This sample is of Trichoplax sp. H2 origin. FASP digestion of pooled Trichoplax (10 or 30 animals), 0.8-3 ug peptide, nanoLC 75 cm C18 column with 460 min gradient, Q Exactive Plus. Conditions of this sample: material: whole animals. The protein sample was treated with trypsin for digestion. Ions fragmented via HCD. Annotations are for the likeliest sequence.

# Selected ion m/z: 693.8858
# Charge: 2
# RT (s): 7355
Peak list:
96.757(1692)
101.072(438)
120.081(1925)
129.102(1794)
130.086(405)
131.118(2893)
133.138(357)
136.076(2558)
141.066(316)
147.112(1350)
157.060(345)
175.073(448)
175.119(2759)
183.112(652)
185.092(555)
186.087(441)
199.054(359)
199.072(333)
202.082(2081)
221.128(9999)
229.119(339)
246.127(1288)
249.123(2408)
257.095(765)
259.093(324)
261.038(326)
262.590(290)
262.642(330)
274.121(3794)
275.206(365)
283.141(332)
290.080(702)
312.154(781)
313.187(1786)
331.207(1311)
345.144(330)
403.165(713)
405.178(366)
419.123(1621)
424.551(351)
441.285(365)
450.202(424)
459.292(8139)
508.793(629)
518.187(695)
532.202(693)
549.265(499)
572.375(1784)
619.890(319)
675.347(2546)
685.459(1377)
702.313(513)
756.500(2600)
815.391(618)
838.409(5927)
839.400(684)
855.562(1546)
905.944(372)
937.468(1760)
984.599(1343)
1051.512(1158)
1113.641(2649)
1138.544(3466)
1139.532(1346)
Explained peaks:
129.102 → y1-H2O
130.086 → y1-NH3
147.112 → y1
246.127 → a2
274.121 → b2
275.206 → y2
313.187 → int(PSK)
403.165 → b3
419.123 → int(C(+57.02)EE)
441.285 → y4-H2O
459.292 → y4
518.187 → int(C(+57.02)EEV)
532.202 → b4
572.375 → y5
685.459 → y6
702.313 → b6
756.500 → y7
815.391 → b7
855.562 → y8
984.599 → y9
1113.641 → y10
Proposed peptide: IC(+57.02)EEVAIIPSKK
Match probability: 0.99
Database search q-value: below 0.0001; Protein: Small ribosomal subunit protein eS17 (TRIADDRAFT_37356, B3RRT8); Protein positions: 34-45; Stretches of unproven order: I1-C2, P9-S10
Likely also present: TFSNVYTNEGVR [z=2] - y1 175.119, b2 249.123, y3 331.207, b5 549.265, y8 937.468, y9 1051.512, y10 1138.544